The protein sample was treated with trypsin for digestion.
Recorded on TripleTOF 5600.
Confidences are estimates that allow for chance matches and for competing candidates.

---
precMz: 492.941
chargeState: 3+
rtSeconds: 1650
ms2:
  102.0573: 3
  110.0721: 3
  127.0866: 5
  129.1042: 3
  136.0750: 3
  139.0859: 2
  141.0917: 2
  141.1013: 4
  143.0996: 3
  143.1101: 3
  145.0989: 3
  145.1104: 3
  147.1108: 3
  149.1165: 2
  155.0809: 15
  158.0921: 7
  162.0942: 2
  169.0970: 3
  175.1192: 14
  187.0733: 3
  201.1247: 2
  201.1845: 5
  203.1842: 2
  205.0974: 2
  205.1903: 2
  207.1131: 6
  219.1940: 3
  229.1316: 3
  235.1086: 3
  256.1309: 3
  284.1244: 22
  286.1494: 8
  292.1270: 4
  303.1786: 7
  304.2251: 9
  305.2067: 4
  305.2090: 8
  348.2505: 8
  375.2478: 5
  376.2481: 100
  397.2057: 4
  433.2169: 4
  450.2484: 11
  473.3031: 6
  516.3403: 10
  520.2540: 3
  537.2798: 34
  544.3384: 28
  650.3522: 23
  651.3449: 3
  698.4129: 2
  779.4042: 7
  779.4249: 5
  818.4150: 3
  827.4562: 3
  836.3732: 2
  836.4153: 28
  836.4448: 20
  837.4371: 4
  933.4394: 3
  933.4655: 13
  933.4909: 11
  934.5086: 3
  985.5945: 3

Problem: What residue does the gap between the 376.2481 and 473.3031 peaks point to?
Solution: That is a gap of 97.0550, so it matches proline (P) (residue mass 97.0528).

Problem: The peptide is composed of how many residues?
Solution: A total of 12 residues.

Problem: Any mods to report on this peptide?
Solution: Yes, it carries an iTRAQ 8-plex tag on the N-terminus.

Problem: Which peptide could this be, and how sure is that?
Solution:
* [iTRAQ8plex]-APAPGELSFGAR (prob. 99%)

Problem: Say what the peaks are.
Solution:
internal-PG-CO 127.0866
internal-PA-CO 141.1013
internal-PG 155.0809
y1-NH3 158.0921
internal-PA 169.0970
y1 175.1192
internal-GE 187.0733
internal-LS 201.1247
internal-FG 205.0974
internal-SF-CO 207.1131
y2-NH3 229.1316
internal-SF 235.1086
internal-PGE 284.1244
y3-NH3 286.1494
internal-SFG 292.1270
y3 303.1786
a1 348.2505
b1 376.2481
internal-PGEL 397.2057
y4-NH3 433.2169
y4 450.2484
b2 473.3031
a3 516.3403
y5-NH3 520.2540
y5 537.2798
b3 544.3384
y6 650.3522
b5 698.4129
y7 779.4042
y8-H2O 818.4150
b6 827.4562
y8 836.4153
y9 933.4909

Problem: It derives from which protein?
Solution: Uridine 5'-monophosphate synthase (UMPS, A0ABI7ZLM1), residues 221 to 232.

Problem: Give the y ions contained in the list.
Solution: y1, y3, y4, y5, y6, y7, y8 and y9.

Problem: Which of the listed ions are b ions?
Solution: b1, b2, b3, b5 and b6.

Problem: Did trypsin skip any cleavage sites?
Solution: No missed sites.